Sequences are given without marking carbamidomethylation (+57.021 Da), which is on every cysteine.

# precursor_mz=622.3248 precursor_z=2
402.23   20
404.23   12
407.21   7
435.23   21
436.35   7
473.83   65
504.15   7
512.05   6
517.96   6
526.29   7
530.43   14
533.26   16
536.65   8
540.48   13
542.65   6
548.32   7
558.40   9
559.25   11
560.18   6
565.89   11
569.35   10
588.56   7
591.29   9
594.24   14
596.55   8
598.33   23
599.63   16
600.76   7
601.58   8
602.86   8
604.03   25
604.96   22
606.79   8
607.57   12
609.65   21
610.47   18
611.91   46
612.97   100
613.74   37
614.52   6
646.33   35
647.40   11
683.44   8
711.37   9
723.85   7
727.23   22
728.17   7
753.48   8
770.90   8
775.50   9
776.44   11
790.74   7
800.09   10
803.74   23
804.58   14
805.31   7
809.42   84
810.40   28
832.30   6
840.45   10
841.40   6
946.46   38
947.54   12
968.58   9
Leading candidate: [+42.0106]-AALHYLETQR (firm, 99%)
Elemental formula: C55H86N16O17; Precursor error: -0.5 ppm; Intensity explained: 48%; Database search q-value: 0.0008; Observed mass: 1242.635 Da
Fragment ions:
| m/z | ion |
|---|---|
| 404.23 | y3 |
| 407.21 | a4 |
| 435.23 | b4 |
| 436.35 | b4 isotope |
| 473.83 | y7^2 |
| 530.43 | y8^2 |
| 533.26 | y4 |
| 565.89 | y9^2 |
| 598.33 | b5 |
| 612.97 | prec-H2O^2 |
| 646.33 | y5 |
| 647.40 | y5 isotope |
| 711.37 | b6 |
| 809.42 | y6 |
| 810.40 | y6 isotope |
| 840.45 | b7 |
| 841.40 | b7 isotope |
| 946.46 | y7 |
| 947.54 | y7 isotope |

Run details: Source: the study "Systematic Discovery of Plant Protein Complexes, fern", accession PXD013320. In terms of species, the sample is from Ceratopteris richardii. The digesting enzyme was trypsin. Instrument = Orbitrap Fusion. The fragment scans are low resolution (about ±0.5 m/z).